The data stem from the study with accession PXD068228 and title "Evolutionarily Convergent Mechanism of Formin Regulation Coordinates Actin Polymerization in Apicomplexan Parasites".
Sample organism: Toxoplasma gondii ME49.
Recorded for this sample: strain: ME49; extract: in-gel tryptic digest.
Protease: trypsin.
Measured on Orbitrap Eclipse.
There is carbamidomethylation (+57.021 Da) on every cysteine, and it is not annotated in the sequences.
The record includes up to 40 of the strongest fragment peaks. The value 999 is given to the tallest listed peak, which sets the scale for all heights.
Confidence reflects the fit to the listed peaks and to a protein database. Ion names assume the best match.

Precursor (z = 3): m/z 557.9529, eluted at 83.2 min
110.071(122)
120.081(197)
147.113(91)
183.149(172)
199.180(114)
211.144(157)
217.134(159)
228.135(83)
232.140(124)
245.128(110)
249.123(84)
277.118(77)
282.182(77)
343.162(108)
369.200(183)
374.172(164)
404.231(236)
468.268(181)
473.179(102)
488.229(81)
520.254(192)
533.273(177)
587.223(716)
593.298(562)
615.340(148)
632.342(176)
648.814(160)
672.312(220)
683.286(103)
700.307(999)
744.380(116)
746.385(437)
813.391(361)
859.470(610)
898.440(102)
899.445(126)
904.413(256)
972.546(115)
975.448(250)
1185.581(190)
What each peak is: 110.071 immonium H, 120.081 immonium F, 183.149 a2+, 211.144 b2+, 232.140 y2+, 282.182 int PLA, 369.200 y3+, 374.172 int PFE, 468.268 y4+, 488.229 y8++, 520.254 y13+++, 593.298 y10++, 615.340 y5+, 648.814 y11-H2O++, 744.380 y6+, 904.413 y7+, 975.448 y8+, 1185.581 y10+
Rank 1: LPFEPLACEFVHGR (0.90)
Elemental formula: C77H114N20O20S
Monoisotopic mass: 1670.8239 Da
Intensity explained: 39%
Backbone bonds with an ion: 10 of 13
From protein: peptidylprolyl isomerase (TGME49_320640, S8FD30)
Location: 278-291
Organism: Toxoplasma gondii
Residues whose order the peaks leave open: F3-E4, P5-L6, G13-R14
Probable second peptide in the scan: HGYDNLLLNVEWAK (3+), giving 147.113 y1+, 404.231 y3+, 473.179 b4+, 533.273 y4+, 587.223 b5+, 632.342 y5+, 700.307 b6+, 746.385 y6+, 813.391 b7+, 859.470 y7+